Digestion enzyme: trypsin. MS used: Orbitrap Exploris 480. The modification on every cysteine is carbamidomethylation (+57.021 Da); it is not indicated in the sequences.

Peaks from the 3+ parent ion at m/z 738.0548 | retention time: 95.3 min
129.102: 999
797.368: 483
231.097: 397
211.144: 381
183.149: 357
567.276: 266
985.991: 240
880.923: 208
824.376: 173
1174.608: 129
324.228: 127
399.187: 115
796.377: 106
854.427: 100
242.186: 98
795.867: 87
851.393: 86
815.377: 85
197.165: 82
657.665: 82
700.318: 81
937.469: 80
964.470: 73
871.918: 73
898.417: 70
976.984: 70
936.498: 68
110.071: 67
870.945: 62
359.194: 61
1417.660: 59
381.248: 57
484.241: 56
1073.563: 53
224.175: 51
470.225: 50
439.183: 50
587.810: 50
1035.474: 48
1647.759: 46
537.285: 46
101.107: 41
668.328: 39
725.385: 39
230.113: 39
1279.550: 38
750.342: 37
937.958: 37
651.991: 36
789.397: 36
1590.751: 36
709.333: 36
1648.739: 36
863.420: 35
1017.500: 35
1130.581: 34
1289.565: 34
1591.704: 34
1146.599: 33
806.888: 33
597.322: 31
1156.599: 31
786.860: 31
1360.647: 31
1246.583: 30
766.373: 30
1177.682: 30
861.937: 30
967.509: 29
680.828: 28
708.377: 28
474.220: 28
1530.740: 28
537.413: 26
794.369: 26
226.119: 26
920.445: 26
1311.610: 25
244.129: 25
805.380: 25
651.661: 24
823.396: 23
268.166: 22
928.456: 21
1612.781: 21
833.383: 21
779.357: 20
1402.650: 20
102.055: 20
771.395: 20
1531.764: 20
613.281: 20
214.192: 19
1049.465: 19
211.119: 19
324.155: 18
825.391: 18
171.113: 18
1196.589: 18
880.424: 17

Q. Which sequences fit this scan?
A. KIPLLGPTLEDHTPPEDKPN[Deamidated]
Confidence: high, 99%

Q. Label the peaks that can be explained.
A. 101.107 a1, 102.055 imm. E, 110.071 imm. H, 214.192 a2, 224.175 b2-18, 231.097 y2, 242.186 b2, 268.166 internal-LGP, 324.155 internal-PPE, 324.228 internal-IPL, 359.194 y3, 381.248 internal-PLLG, 399.187 y7^2, 439.183 internal-PPED, 470.225 internal-PEDK, 474.220 y4, 567.276 internal-PPEDK, 657.665 y18^3, 700.318 y6, 779.357 y7-18, 786.860 y14-18^2, 795.867 y14^2, 797.368 y7, 815.377 y15-18^2, 824.376 y15^2, 871.918 y16-18^2, 880.923 y16^2, 898.417 y8, 928.456 y17-18^2, 937.469 y17^2, 976.984 y18-18^2, 985.991 y18^2, 1035.474 y9, 1177.682 b11, 1279.550 y11, 1590.751 y14, 1647.759 y15